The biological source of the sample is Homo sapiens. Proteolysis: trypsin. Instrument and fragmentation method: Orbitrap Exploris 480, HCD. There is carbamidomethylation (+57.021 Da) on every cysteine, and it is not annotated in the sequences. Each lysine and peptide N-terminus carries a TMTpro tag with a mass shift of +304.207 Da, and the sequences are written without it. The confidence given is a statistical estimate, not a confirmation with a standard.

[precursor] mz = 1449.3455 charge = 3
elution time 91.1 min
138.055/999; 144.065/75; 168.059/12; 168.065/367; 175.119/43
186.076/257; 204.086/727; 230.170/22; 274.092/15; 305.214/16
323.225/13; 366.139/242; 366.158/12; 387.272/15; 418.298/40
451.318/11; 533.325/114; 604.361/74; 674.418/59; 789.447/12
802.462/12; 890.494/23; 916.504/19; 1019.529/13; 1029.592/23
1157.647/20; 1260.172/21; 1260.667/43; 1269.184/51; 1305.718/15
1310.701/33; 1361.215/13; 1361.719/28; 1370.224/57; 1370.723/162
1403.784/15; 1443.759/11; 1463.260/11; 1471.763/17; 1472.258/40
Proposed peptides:
* LDAPTNLQFVNETDSTVLVR with an N-glycan of about 1810 Da, composition not settled (0.90)
Observed mass: 4345.015 Da
Fragment ions:
  175.119 y1
  387.272 y3
  674.418 y6
  789.447 y7
  890.494 y8
  1019.529 y9
  418.298 b1
  533.325 b2
  604.361 b3
  802.462 b5
  916.504 b6
  1029.592 b7
  1157.647 b8
  1403.784 b10
  138.055 oxonium HexNAc fragment
  144.065 oxonium HexNAc fragment
  168.065 oxonium HexNAc-2H2O
  186.076 oxonium HexNAc-H2O
  204.086 oxonium HexNAc
  366.139 oxonium HexHexNAc
  1370.224 Y1++
  1471.763 Y2++
  305.214 whole tag
  1370.723 Y1++ isotope
  1472.258 Y2++ isotope